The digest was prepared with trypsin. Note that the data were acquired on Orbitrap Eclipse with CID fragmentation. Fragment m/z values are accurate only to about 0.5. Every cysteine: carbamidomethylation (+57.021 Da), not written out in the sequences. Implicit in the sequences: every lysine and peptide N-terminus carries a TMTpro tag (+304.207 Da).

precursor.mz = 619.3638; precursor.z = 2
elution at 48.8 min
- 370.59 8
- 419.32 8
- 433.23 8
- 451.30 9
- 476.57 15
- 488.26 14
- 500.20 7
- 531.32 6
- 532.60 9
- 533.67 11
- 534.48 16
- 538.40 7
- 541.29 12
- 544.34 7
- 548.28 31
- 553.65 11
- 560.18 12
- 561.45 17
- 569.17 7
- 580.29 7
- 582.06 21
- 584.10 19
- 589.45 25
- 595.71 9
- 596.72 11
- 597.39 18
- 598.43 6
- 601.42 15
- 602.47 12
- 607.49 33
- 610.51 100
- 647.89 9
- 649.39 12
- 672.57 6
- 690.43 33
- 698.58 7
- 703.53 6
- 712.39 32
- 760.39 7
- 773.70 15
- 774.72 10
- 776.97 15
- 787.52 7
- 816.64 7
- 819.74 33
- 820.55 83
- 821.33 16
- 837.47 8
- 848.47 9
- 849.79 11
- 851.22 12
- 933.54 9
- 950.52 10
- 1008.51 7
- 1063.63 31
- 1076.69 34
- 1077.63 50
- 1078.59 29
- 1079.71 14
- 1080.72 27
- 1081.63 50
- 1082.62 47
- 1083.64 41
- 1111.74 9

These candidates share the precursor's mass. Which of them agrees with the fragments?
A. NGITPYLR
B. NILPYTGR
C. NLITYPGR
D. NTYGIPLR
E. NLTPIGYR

A, sequence NGITPYLR. How many b and y ions match? 11 for A, 4 for B, 4 for C, 4 for D and 4 for E.

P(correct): 99%
Peak annotations:
* 451.30 = y3
* 548.28 = y4
* 649.39 = y5
* 819.74 = y7
* 419.32 = b1
* 476.57 = b2
* 589.45 = b3
* 690.43 = b4
* 787.52 = b5
* 950.52 = b6
* 1063.63 = b7
* 433.23 = y3-H2O
* 531.32 = y4-NH3
* 672.57 = b4-H2O
* 933.54 = b6-NH3
* 561.45 = a3
* 610.51 = prec-H2O 2+